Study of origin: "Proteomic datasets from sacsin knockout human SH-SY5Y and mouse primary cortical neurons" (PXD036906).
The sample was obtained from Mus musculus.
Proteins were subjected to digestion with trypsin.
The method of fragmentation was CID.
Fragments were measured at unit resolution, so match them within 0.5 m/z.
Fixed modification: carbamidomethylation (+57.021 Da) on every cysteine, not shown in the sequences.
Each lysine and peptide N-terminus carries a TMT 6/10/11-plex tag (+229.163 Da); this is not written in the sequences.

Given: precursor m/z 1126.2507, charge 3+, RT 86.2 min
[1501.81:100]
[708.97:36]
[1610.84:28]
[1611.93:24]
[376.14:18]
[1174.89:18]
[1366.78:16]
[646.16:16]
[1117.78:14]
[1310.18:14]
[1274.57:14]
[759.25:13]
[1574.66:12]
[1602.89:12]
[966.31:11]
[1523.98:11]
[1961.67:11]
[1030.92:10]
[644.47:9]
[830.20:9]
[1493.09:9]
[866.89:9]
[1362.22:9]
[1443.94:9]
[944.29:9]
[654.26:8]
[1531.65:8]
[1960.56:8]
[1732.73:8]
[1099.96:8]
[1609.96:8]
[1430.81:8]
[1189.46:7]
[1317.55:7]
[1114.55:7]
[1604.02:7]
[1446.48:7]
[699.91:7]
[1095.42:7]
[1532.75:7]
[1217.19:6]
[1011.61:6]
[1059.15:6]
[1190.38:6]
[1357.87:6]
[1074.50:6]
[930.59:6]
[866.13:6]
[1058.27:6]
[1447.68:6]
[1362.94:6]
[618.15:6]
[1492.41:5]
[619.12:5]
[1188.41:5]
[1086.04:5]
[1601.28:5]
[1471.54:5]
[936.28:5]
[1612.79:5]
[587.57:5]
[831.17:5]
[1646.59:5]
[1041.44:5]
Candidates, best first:
1) TWELANNMQEAQSIDEIYKYDK, probability 99%
Formula: C142[13C]12H237N32[15N]3O47S
Calculated monoisotopic mass: 3375.7265 Da
Error: +1.1 ppm
Explained intensity: 45%
Bonds covered: 17 of 21
Protein: COP9 signalosome complex subunit 5 (Cops5, O35864)
Observed mass: 3375.730 Da
Marked peaks: 376.14 y1; 618.15 a3; 644.47 y6++ or y12+++; 646.16 b3; 654.26 y3; 708.97 y7++; 759.25 b4 or b11++; 830.20 b5; 831.17 b5 isotope; 866.89 b13++; 930.59 y11++; 944.29 b6; 966.31 y12++; 1011.61 y4; 1030.92 y13++; 1041.44 b7-NH3; 1058.27 b7; 1174.89 b18-H2O++ or b18-NH3++; 1189.46 b8; 1190.38 b8 isotope; 1217.19 y16++; 1274.57 y17++; 1317.55 b9; 1362.22 b19++; 1430.81 y20++; 1443.94 b20++; 1446.48 b10; 1523.98 y21++; 1531.65 y8; 1532.75 y8 isotope; 1732.73 b13